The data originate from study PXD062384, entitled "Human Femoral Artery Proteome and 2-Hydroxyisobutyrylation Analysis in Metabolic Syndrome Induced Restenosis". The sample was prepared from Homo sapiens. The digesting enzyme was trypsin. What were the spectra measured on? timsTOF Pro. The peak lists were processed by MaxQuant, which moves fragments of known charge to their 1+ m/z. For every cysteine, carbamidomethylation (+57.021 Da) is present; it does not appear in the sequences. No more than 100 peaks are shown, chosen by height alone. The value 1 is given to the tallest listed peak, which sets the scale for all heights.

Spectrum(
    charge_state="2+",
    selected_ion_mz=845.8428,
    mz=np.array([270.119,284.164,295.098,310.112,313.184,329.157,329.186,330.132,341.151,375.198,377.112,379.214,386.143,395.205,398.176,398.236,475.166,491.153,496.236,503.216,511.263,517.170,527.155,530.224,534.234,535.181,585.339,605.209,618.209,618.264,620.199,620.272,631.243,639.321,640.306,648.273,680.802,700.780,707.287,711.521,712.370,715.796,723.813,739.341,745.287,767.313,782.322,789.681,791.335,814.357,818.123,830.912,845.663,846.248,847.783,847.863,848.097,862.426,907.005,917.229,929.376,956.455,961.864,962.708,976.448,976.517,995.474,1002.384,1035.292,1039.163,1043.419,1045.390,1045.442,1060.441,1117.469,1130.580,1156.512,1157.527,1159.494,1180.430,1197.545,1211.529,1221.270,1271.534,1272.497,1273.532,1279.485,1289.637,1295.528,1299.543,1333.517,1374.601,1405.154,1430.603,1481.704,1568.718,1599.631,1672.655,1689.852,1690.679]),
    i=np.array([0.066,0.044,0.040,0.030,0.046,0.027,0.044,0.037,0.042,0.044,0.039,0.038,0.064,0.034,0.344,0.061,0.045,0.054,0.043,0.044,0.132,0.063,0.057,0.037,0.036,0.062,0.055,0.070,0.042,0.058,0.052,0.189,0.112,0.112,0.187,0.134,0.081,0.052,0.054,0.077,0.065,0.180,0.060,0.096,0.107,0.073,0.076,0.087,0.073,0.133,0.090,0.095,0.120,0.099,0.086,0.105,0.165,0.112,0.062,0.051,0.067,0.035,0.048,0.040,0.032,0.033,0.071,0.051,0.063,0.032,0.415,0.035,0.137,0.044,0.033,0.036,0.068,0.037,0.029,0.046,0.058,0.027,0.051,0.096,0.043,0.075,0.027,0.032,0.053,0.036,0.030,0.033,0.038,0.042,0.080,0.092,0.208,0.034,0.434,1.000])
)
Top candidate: TGCTDINECEIGAHN, near certain
Modifications: only the fixed ones
Theoretical neutral mass: 1689.6723 Da
Matched intensity: 37%
Backbone bonds with an ion: 9 of 14
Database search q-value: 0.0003
Protein's organism: Homo sapiens
Peptide ends: one end was not made by the enzyme
Fragment matches:
1690.679  prec
1043.419  y9
398.176  y4
620.272  a6
640.306  y6
648.273  b6
511.263  y5
745.287  b7-NH3
1271.534  y11
782.322  y7-H2O
1156.512  y10
929.376  y8
270.119  y2
517.170  b5-H2O
535.181  b5
1180.430  b10
341.151  y3
377.112  internal-CTD
1333.517  b12-NH3